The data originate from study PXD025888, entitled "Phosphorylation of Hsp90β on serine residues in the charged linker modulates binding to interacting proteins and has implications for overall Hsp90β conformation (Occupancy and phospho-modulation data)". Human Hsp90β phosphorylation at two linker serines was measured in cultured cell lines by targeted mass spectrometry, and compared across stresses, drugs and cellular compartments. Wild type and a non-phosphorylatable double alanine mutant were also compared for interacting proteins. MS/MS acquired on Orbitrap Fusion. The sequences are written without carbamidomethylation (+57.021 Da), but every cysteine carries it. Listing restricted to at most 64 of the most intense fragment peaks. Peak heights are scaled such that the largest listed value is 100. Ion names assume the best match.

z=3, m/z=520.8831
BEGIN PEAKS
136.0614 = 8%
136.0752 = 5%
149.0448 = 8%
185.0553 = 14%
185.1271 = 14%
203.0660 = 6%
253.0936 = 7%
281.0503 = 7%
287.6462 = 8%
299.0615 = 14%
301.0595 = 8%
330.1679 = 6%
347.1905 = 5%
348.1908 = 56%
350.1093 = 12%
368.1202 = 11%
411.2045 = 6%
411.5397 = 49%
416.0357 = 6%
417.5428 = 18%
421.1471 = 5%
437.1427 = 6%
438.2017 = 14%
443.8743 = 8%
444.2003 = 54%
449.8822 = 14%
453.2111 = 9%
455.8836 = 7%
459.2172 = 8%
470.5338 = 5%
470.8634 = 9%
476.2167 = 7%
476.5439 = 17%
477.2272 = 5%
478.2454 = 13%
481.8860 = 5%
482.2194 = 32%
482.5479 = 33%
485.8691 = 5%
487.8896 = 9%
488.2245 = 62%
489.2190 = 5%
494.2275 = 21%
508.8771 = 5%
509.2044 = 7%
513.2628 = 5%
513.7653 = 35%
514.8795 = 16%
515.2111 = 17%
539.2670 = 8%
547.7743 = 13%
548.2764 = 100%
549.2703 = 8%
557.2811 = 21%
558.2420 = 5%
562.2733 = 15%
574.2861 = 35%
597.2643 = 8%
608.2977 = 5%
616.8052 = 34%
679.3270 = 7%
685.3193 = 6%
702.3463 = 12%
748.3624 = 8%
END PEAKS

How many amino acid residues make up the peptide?
It has 12 residues.

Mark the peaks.
y1 +R(+10.01): 185.1271
y2 +Y: 348.1908
y4 +PE: 574.2861
y4 2+: 287.6462
y5 +Q: 702.3463
y7 2+ +SR(+10.01): 478.2454
y8 2+ +A: 513.7653
y9 2+ +S(+79.97): 597.2643
y10 3+ +H: 444.2003
y11 3+ +D: 482.5479
b3 +DDH: 368.1202
y3-H2O: 459.2172
y5-NH3: 685.3193
y9-H3PO4 2+: 548.2764
y10-H3PO4 2+: 616.8052
b3-H2O: 350.1093
b4-H3PO4: 437.1427
b7-H2O 2+: 421.1471
b10-H3PO4 2+: 558.2420
a2: 203.0660
precursor-H3PO4 3+: 488.2245
precursor-H2O 3+: 514.8795
precursor-NH3 3+: 515.2111
DH internal: 253.0936
Imm-Y: 136.0752

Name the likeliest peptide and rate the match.
DDHS(+79.97)ASR(+10.01)QPEYR(+10.01) (confidence 0.99)